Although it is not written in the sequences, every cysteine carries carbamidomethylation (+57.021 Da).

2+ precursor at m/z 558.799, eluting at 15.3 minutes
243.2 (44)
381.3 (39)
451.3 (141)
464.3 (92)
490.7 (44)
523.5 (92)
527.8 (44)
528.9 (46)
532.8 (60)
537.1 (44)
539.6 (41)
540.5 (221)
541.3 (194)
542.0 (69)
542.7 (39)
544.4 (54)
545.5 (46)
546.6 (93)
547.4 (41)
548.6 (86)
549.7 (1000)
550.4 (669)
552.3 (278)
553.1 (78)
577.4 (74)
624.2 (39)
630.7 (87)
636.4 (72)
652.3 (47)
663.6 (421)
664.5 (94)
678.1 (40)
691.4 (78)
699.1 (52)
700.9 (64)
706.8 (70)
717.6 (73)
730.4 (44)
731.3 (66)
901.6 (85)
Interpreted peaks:
y4 464.3
y5 +I 577.4
y6 +N 691.4
y8 +PI 901.6
y8²⁺ 451.3
b5 540.5
b6-NH3 636.4
parent-H2O²⁺ 549.7
Rank 1: QSPINIDTTK (prob. 90%)
Modified residues: none | Molecular formula: C47H81N13O18 | Monoisotopic mass: 1115.5823 Da | Explained intensity: 36% | From protein: Carbonic anhydrase 4 (CA4, A0A3Q2I8M1) | Location: 69-78 | Organism: Equus caballus | Residues whose order the peaks leave open: Q1-S2, P3-I4, D7-K10

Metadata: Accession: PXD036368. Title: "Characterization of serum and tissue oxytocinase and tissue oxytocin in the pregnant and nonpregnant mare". Biological source: Equus caballus. Protein cleavage by trypsin. Analysis was carried out on Orbitrap Fusion. Low-resolution MS/MS; allow 0.5 m/z on fragment masses.